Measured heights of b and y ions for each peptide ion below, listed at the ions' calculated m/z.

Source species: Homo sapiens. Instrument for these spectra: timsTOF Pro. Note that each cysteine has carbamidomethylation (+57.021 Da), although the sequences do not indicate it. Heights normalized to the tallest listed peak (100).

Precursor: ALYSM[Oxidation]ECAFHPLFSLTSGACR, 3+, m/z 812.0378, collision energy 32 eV
#1 550.240  38.7 = y5
#2 582.259  66.2 = b5
#3 651.288  56.3 = y6
#4 711.302  47.2 = b6
#5 718.820  78.9 = b12++
#6 746.872  35.9 = y13++
#7 764.372  47.9 = y7
#8 782.390  82.4 = y14++
#9 792.355  63.4 = b13++
#10 851.404  21.1 = y8
#11 862.406  62.0 = y15++
#12 926.927  59.9 = y16++
#13 942.937  68.3 = b16++
#14 998.472  37.3 = y9
#15 1000.445  68.3 = y17++
#16 1043.961  100.0 = y18++
#17 1125.492  91.6 = y19++
#18 1208.609  31.7 = y11

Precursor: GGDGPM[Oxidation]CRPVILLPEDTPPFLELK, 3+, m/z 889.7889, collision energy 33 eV
#1 522.224  45.9 = b10++
#2 531.187  66.1 = b6
#3 578.766  53.0 = b11++
#4 635.308  78.7 = b12++
#5 643.337  95.6 = y11++
#6 691.850  100.0 = b13++
#7 699.879  63.9 = y12++
#8 740.376  41.0 = b14++
#9 843.497  31.7 = y7
#10 847.319  38.8 = b8
#11 862.411  41.5 = b16++
#12 911.024  96.7 = y16++
#13 912.935  66.1 = b17++
#14 944.545  38.8 = y8
#15 1059.572  33.9 = y9
#16 1083.522  36.6 = b20++
#17 1156.524  45.4 = b11
#18 1269.608  12.6 = b12
#19 1285.667  60.1 = y11
#20 1382.692  25.1 = b13
#21 1398.751  41.5 = y12

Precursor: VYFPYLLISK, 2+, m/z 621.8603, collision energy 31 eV
#1 263.139  77.3 = b2
#2 347.229  60.9 = y3
#3 573.397  100.0 = y5
#4 736.460  80.0 = y6
#5 833.513  87.3 = y7
#6 980.582  60.9 = y8
#7 1143.645  25.5 = y9

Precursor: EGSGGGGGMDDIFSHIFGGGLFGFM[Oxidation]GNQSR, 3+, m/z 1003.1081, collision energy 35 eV
#1 331.125  73.4 = b4
#2 390.210  15.8 = y3
#3 456.703  96.4 = y8++
#4 586.779  60.4 = y10++
#5 643.801  81.3 = y12++
#6 708.309  45.3 = y6
#7 759.320  49.6 = b16++
#8 805.278  38.8 = b10
#9 832.854  84.9 = b17++
#10 855.378  45.3 = y7
#11 912.399  38.1 = y8
#12 918.386  100.0 = b20++
#13 974.928  91.4 = b21++
#14 987.968  6.5 = y18++
#15 1059.468  33.8 = y9
#16 1180.458  27.3 = b13
#17 1253.568  60.4 = y23++
#18 1373.587  66.9 = b28++
#19 1417.103  48.9 = b29++

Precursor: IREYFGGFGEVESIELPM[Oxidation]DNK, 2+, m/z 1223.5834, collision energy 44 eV
#1 523.218  69.8 = y4
#2 620.271  100.0 = y5
#3 709.367  48.8 = b5
#4 733.355  71.3 = y6
#5 766.388  19.4 = b6
#6 970.478  52.7 = b8
#7 1027.500  15.5 = b9
#8 1255.611  14.7 = b11
#9 1584.769  14.0 = b14

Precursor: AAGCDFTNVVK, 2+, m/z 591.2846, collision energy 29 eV
#1 246.181  76.8 = y2
#2 560.340  94.2 = y5
#3 622.229  100.0 = b6
#4 707.409  42.7 = y6
#5 723.277  42.0 = b7
#6 822.436  34.8 = y7
#7 837.320  61.6 = b8
#8 982.466  45.7 = y8
#9 1039.488  50.7 = y9
#10 1110.525  23.9 = y10